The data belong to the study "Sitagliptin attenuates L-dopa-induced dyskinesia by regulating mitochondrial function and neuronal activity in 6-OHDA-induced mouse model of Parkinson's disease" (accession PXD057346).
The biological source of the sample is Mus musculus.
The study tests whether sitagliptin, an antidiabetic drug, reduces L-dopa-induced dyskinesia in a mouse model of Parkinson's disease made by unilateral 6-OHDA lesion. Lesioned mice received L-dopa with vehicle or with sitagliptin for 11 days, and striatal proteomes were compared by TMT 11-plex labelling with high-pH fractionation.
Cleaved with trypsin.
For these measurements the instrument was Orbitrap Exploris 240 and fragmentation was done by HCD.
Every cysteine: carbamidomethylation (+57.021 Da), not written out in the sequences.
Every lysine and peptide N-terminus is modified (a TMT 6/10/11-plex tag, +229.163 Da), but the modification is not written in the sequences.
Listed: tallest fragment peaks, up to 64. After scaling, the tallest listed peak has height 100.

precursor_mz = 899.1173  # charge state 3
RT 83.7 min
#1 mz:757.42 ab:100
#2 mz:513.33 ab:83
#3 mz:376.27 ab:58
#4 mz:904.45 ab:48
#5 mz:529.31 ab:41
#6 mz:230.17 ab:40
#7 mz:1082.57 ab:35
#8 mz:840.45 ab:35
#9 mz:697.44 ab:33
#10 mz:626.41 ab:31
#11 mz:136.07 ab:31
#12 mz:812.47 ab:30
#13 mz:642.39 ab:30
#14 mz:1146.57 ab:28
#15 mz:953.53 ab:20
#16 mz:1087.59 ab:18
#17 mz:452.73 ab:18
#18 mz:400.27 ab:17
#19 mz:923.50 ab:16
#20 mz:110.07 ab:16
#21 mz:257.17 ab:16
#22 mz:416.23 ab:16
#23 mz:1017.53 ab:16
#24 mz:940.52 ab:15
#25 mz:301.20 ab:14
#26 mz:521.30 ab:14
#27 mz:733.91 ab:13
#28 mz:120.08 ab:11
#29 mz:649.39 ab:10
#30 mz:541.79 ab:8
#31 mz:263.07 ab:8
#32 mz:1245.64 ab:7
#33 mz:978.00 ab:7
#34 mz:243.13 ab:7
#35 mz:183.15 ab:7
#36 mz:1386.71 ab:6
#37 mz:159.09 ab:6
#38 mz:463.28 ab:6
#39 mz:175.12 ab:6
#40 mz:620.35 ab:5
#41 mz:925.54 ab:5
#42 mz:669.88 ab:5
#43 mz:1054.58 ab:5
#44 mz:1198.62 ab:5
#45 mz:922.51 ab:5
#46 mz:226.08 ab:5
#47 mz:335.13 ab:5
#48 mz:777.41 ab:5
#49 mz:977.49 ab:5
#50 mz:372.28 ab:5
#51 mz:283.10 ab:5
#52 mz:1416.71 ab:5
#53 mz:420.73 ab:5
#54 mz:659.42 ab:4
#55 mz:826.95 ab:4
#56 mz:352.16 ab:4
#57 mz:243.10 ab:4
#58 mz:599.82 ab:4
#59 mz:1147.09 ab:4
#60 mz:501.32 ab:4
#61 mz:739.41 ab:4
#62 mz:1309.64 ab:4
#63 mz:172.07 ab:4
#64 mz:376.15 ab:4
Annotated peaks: 110.07 (imm(H)) | 120.08 (imm(F)) | 136.07 (imm(Y)) | 172.07 (GN internal) | 230.17 (whole tag) | 243.10 (NQ internal) | 243.13 (EL internal) | 257.17 (y2++) | 263.07 (DM[Oxidation] internal) | 301.20 (b1) | 335.13 (YGN internal) | 372.28 (a2) | 376.15 (LDM[Oxidation] internal) | 376.27 (y1) | 400.27 (b2) | 501.32 (a3) | 513.33 (y2) | 529.31 (b3) | 599.82 (y8-NH3++) | 626.41 (y3) | 642.39 (b4) | 697.44 (y4) | 739.41 (b5-H2O) | 757.42 (b5) | 812.47 (y5) | 840.45 (b6-CH4SO) | 904.45 (b6) | 922.51 (y6-H2O) | 923.50 (y6-NH3) | 940.52 (y6) | 953.53 (b7-CH4SO) | 1017.53 (b7) | 1082.57 (b8-CH4SO) | 1087.59 (y7) | 1146.57 (b8) | 1198.62 (y8-NH3) | 1245.64 (b9-CH4SO) | 1309.64 (b9) | 1386.71 (y10)
Top hit: AVELDM[Oxidation]LEYGNQFQDALHK
Conf.: high, 99%
Elemental formula: C114[13C]8H189N27[15N]2O37S | Precursor mass error: -15.9 ppm | Share of listed intensity explained: 83% | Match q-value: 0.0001 | Taxon: Mus musculus | Measured neutral mass: 2694.330 Da | Residues whose order the peaks leave open: G10-Q12